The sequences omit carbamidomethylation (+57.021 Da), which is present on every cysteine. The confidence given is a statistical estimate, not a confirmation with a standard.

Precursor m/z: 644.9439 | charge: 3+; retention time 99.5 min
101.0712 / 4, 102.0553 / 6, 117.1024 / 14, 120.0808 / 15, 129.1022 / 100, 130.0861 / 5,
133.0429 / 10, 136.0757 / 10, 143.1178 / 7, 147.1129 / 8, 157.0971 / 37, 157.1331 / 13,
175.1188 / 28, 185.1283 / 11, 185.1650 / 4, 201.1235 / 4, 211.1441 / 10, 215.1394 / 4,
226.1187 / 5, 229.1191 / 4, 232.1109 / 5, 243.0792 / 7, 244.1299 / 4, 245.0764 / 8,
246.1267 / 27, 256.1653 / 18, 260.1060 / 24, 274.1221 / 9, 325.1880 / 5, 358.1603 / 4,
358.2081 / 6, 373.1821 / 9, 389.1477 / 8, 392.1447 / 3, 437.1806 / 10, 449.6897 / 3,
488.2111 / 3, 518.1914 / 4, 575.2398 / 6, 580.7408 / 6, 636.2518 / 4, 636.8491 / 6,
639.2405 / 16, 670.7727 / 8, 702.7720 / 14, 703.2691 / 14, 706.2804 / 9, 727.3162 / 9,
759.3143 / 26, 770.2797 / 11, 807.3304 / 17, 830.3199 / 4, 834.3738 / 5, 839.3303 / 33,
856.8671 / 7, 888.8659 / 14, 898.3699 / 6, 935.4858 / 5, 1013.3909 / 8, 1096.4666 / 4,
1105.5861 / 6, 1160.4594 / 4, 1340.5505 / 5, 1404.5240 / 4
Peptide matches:
  GVVCIDEFDKMSDM(ox)DR (99%)
Mods: oxidation on M14
Theoretical neutral mass: 1931.8063 Da
Precursor mass error: +1.8 ppm
Share of listed intensity explained: 81%
Bond coverage: 11 of 15
Source protein: DNA replication licensing factor MCM3 (MCM3, P25205)
Protein's organism: Homo sapiens
Order not shown by the fragments: G1-V2, D6-E7, S12-D13, M14-D15
Identified fragments: [(129.1022, "a2"), (157.0971, "b2"), (839.3303, "y13(2+)"), (175.1188, "y1"), (246.1267, "int CI-28"), (759.3143, "y12(2+)"), (260.1060, "int VC"), (256.1653, "b3"), (807.3304, "y13-64(2+)"), (639.2405, "y5"), (120.0808, "imm(F)"), (888.8659, "y14(2+)"), (703.2691, "y11(2+) 13C"), (702.7720, "y11(2+)"), (770.2797, "y6"), (437.1806, "y3"), (133.0429, "imm(C(cam))"), (373.1821, "y3-64"), (727.3162, "y12-64(2+)"), (706.2804, "y6-64"), (274.1221, "int CI"), (670.7727, "y11-64(2+)"), (1013.3909, "y8"), (245.0764, "int DE"), (389.1477, "int CID"), (856.8671, "y14-64(2+)"), (580.7408, "y9(2+)"), (575.2398, "y5-64"), (898.3699, "y7"), (102.0553, "imm(E)"), (834.3738, "y7-64"), (232.1109, "int VC-28"), (1404.5240, "y11"), (244.1299, "int DK"), (636.2518, "y10-18(2+)"), (830.3199, "y13-18(2+)"), (1160.4594, "y9"), (518.1914, "int CIDE"), (1096.4666, "y9-64"), (229.1191, "int ID"), (201.1235, "int ID-28"), (358.1603, "int IDE"), (449.6897, "y7(2+)"), (392.1447, "int DEF"), (488.2111, "y4-64")]

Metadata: Source species: Homo sapiens. Conditions of this sample: strain: primary erythroid progenitor (CFU-E) cells; material: whole cell lysate; clinical group: healthy donor; treatment: unstimulated, growth factor deprived; method: label-free LC-MS/MS, Q Exactive. The digesting enzyme was trypsin. Frag. method: HCD.